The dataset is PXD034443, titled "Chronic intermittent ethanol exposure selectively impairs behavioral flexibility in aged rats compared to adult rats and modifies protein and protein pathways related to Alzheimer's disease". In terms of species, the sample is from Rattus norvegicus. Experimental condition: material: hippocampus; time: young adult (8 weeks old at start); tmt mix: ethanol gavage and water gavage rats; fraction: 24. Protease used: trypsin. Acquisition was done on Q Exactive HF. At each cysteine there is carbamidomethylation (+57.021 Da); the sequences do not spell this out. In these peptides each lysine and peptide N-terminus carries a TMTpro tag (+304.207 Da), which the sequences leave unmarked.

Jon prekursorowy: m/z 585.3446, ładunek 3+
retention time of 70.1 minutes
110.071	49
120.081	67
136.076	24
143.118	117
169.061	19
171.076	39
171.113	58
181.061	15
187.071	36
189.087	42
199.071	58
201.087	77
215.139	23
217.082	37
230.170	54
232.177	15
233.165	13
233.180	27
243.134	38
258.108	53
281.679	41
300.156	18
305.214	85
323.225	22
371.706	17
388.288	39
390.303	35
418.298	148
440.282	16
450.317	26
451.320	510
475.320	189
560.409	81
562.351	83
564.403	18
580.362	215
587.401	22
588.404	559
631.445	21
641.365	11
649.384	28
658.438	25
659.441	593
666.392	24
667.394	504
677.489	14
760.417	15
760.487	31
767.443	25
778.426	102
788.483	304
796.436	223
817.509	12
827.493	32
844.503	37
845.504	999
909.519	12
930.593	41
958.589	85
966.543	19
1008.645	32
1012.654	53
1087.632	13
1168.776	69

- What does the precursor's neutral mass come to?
  The neutral mass is 1753.012 Da, from (m/z − 1.00728) × 3.

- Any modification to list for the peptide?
  No modification to report.

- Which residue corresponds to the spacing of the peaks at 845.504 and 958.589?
  The step is 113.085; leucine or isoleucine (L/I) has residue mass 113.084 and matches it.

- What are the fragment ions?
  451.32 y1 +K, 580.36 y2 +E, 667.39 y3 +S, 796.44 y4 +E, 909.52 y5 +L, 966.54 y6 +G, 418.30 b1 +I, 475.32 b2 +G, 588.40 b3 +L, 659.44 b4 +A, 788.48 b5 +E, 845.50 b6 +G, 958.59 b7 +L, 1087.63 b8 +E, 562.35 y2-H2O, 281.68 y2-H2O++, 649.38 y3-H2O, 778.43 y4-H2O, 827.49 b6-H2O, 390.30 a1, 560.41 a3, 631.45 a4, 760.49 a5, 817.51 a6, 930.59 a7, 143.12 internal-GL-CO, 169.06 internal-EG-H2O, 171.11 internal-GL, 187.07 internal-EG, 189.09 internal-ES-CO, 199.07 internal-ES-H2O, 201.09 internal-AE, 215.14 internal-LE-CO, 217.08 internal-ES, 243.13 internal-LE, 258.11 internal-AEG, 300.16 internal-EGL, 305.21 whole tag

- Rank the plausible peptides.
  {"IGLAEGLESEK": 0.99}